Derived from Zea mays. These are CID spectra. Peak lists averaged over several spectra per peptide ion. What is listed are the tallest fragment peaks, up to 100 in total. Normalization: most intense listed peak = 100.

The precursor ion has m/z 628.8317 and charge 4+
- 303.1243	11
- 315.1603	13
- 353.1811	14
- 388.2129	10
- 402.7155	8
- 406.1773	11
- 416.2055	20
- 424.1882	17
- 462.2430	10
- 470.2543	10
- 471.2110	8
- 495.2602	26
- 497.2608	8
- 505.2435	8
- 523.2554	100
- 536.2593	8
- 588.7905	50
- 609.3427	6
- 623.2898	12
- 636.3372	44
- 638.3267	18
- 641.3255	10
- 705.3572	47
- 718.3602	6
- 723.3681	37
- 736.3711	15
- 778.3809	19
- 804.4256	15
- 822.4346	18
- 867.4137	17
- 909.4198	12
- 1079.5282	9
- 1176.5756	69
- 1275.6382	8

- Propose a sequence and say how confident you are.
  HGATGVISVTSNLVPGLMHSLMYK (prob. 0.99)

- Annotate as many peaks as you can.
  b6: 523.2554
y10: 1176.5756
y10(2+): 588.7905
b8-H2O: 705.3572
b7: 636.3372
b8: 723.3681
a6: 495.2602
int TSNL: 416.2055
y6: 778.3809
b9: 822.4346
y11(2+): 638.3267
b5: 424.1882
b9-H2O: 804.4256
b8-H2O(2+): 353.1811
int SNL: 315.1603
y7: 909.4198
int PGLMHS: 623.2898
b5-H2O: 406.1773
int TSN: 303.1243
b10(2+): 462.2430
y5: 641.3255
y9: 1079.5282
int PGLMH: 536.2593
y11: 1275.6382
b6-H2O: 505.2435
b9-H2O(2+): 402.7155